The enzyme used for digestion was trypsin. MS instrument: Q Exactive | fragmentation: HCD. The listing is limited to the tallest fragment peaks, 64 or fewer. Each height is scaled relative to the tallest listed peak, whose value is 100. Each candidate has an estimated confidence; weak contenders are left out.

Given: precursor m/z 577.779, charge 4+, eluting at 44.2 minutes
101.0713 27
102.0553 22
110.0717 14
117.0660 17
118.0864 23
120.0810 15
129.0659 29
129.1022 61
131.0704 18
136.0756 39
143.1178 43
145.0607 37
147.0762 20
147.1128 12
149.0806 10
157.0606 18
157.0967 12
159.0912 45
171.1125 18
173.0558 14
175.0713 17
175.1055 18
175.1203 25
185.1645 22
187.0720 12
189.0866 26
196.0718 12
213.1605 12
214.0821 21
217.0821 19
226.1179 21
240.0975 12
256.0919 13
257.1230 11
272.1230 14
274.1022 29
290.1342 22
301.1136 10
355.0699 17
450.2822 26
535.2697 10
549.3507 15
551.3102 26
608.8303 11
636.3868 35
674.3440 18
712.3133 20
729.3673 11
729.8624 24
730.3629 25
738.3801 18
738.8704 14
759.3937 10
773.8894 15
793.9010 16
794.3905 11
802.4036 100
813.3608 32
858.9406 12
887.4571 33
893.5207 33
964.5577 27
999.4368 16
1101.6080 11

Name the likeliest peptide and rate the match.
GSSSSEGLGAQMDHAGTVSVFKR (confident)

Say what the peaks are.
* 101.07 = imm(Q)
* 102.06 = imm(E)
* 110.07 = imm(H)
* 117.07 = a2
* 120.08 = imm(F)
* 129.07 = int GA
* 143.12 = int GL-CO
* 145.06 = b2
* 147.08 = int SS-CO
* 157.06 = int SS-H2O
* 171.11 = int GL
* 175.07 = int SS
* 175.12 = y1
* 187.07 = int EG
* 189.09 = int SE-CO
* 214.08 = b3-H2O
* 217.08 = int SE
* 256.09 = int SEG-H2O
* 257.12 = int GAQ
* 274.10 = int SEG
* 301.11 = b4-H2O
* 450.28 = y3
* 535.27 = y15+++
* 549.35 = y4
* 551.31 = y10++
* 608.83 = y11++
* 636.39 = y5
* 674.34 = y12++
* 729.37 = y13-H2O++
* 729.86 = y13-NH3++
* 730.36 = y13-NH3++ 13C
* 738.38 = y13++
* 773.89 = y14++
* 793.90 = y15-NH3++
* 802.40 = y15++
* 858.94 = y16++
* 887.46 = y17++
* 893.52 = y8
* 964.56 = y9
* 1101.61 = y10